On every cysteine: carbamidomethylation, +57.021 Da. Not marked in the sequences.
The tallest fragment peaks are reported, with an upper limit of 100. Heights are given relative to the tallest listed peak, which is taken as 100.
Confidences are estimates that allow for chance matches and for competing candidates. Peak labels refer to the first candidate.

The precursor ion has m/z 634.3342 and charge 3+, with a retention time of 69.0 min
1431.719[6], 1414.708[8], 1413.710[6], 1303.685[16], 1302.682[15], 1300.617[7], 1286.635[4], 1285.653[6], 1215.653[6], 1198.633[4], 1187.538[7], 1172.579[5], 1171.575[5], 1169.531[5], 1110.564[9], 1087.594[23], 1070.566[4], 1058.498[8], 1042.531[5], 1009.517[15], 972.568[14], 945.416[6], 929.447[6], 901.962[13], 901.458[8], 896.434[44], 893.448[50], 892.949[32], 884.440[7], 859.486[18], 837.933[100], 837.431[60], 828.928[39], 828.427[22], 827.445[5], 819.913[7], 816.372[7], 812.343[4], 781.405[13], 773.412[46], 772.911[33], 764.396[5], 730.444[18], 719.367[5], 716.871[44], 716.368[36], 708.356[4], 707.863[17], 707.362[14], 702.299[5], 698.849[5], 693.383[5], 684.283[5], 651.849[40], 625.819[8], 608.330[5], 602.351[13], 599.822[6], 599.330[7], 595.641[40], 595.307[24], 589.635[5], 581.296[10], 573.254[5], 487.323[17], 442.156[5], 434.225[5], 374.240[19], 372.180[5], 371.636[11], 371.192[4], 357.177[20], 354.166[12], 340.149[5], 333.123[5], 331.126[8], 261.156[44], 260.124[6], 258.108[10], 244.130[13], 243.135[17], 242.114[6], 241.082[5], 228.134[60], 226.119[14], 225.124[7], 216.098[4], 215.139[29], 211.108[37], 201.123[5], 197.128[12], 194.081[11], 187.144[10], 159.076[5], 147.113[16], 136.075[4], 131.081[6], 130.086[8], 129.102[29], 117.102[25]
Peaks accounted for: 837.933: y14++ 13C | 228.134: b2 | 837.431: y14++ | 893.448: y15-NH3++ 13C | 773.412: y13++ 13C | 261.156: y2 | 716.871: y12++ 13C | 651.849: y11++ | 828.928: y14-NH3++ | 211.108: b2-NH3 | 716.368: y12++ | 772.911: y13++ | 892.949: y15-NH3++ | 129.102: y1-H2O | 215.139: int. EL-CO | 1087.594: y9 | 828.427: y14-H2O++ | 357.177: b3 | 374.240: y3 | 859.486: y7 | 730.444: y6 | 243.135: int. EL | 707.863: y12-NH3++ | 487.323: y4 | 1303.685: y11 13C | 147.113: y1 | 1302.682: y11 | 707.362: y12-H2O++ | 972.568: y8 | 901.962: y15++ 13C | 244.130: y2-NH3 | 602.351: y5 | 258.108: int. QE | 581.296: b5-H2O | 331.126: int. SQD | 130.086: y1-NH3 | 901.458: y15++ | 1414.708: y12-NH3 | 225.124: int. EL-H2O | 599.330: y10-H2O++ | 131.081: y2++ | 1413.710: y12-H2O | 1285.653: y11-NH3 | 1431.719: y12 | 599.822: y10-NH3++ | 1215.653: y10 | 608.330: y10++ | 340.149: b3-NH3 | 764.396: y13-NH3++ | 371.192: int. QEL | 1198.633: y10-NH3 | 216.098: int. SQ | 1070.566: y9-NH3
Assignment: VQELESQDLEKDILNK (confidence 99%)
Modified residues: none | Molecular formula: C81H137N21O31 | Calculated mass: 1899.9789 Da | Precursor mass error: +1.0 ppm | Intensity explained: 72% | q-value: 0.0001

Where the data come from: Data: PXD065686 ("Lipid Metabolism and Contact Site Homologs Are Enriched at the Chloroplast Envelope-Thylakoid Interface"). Sampled organism(s): Lathyrus oleraceus. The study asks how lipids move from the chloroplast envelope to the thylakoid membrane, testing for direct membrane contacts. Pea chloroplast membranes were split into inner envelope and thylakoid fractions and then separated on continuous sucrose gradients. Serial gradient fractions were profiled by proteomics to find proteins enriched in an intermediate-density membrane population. Experimental condition: material: chloroplast membrane fraction; extract: sucrose gradient membrane fraction, in-gel tryptic digest. Cleavage enzyme: trypsin. The instrument used was Orbitrap Eclipse.